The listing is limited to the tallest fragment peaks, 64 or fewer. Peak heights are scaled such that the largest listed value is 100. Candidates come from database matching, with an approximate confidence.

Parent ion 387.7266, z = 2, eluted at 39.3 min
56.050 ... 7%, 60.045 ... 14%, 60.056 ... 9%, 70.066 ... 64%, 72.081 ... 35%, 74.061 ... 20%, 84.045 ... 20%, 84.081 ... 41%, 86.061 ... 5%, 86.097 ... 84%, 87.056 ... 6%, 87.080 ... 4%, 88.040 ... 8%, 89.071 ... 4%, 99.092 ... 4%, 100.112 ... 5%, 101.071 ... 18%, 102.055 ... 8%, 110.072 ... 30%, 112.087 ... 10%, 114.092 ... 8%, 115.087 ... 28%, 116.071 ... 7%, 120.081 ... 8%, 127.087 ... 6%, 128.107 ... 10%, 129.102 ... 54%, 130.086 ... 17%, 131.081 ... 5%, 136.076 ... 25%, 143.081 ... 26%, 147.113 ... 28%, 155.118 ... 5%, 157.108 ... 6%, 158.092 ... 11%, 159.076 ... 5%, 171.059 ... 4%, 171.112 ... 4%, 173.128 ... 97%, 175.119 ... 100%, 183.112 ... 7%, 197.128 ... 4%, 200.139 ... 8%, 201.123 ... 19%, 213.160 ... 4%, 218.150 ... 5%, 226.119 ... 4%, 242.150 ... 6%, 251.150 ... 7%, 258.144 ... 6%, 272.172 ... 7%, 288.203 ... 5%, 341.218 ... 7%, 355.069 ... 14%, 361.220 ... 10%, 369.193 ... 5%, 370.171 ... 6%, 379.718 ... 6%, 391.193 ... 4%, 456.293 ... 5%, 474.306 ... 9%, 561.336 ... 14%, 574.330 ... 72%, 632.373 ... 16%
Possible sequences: {"AAASLVSR": 0.98}
Modifications: none | Theoretical neutral mass: 773.4396 Da | Precursor error: -1.2 ppm | Share of listed intensity explained: 33% | From protein: Ral GTPase-activating protein subunit alpha-1 (Ralgapa1, Q6GYP7) | Location: 339-346
Peak assignments:
56.050 ... 7% "none", 60.045 ... 14% "immonium S", 60.056 ... 9% "none", 70.066 ... 64% "none", 72.081 ... 35% "immonium V", 74.061 ... 20% "none", 84.045 ... 20% "none", 84.081 ... 41% "none", 86.061 ... 5% "none", 86.097 ... 84% "immonium L/I", 87.056 ... 6% "none", 87.080 ... 4% "none", 88.040 ... 8% "none", 89.071 ... 4% "none", 99.092 ... 4% "none", 100.112 ... 5% "none", 101.071 ... 18% "none", 102.055 ... 8% "none", 110.072 ... 30% "none", 112.087 ... 10% "immonium R-NH3", 114.092 ... 8% "none", 115.087 ... 28% "a2", 116.071 ... 7% "none", 120.081 ... 8% "none", 127.087 ... 6% "none", 128.107 ... 10% "none", 129.102 ... 54% "none", 130.086 ... 17% "none", 131.081 ... 5% "none", 136.076 ... 25% "none", 143.081 ... 26% "b2", 147.113 ... 28% "none", 155.118 ... 5% "none", 157.108 ... 6% "y1-H2O", 158.092 ... 11% "y1-NH3", 159.076 ... 5% "none", 171.059 ... 4% "none", 171.112 ... 4% "none", 173.128 ... 97% "none", 175.119 ... 100% "y1", 183.112 ... 7% "none", 197.128 ... 4% "none", 200.139 ... 8% "none", 201.123 ... 19% "none", 213.160 ... 4% "none", 218.150 ... 5% "none", 226.119 ... 4% "none", 242.150 ... 6% "none", 251.150 ... 7% "none", 258.144 ... 6% "none", 272.172 ... 7% "none", 288.203 ... 5% "none", 341.218 ... 7% "none", 355.069 ... 14% "none", 361.220 ... 10% "y3", 369.193 ... 5% "none", 370.171 ... 6% "none", 379.718 ... 6% "none", 391.193 ... 4% "none", 456.293 ... 5% "y4-H2O", 474.306 ... 9% "y4", 561.336 ... 14% "y5", 574.330 ... 72% "none", 632.373 ... 16% "y6"

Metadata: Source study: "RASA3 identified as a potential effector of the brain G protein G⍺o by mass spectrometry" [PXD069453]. Sampled organism(s): Mus musculus. The study asks whether activated Gαo directly binds effector proteins in the brain. Gαo complexes were immunopurified from mouse brain lysates pretreated with GDP or GTPγS, with control IgG immunoprecipitations as negative controls, in triplicate, and analysed by LC-MS/MS to find proteins enriched with active Gαo. The sample: material: whole brain lysate immunoprecipitate; treatment: anti-Gαo IP, GDP; dose: 100 µM nucleotide; extract: gel plug in-gel tryptic digest. Proteins were subjected to digestion with trypsin. Instrument of acquisition: Q Exactive Plus.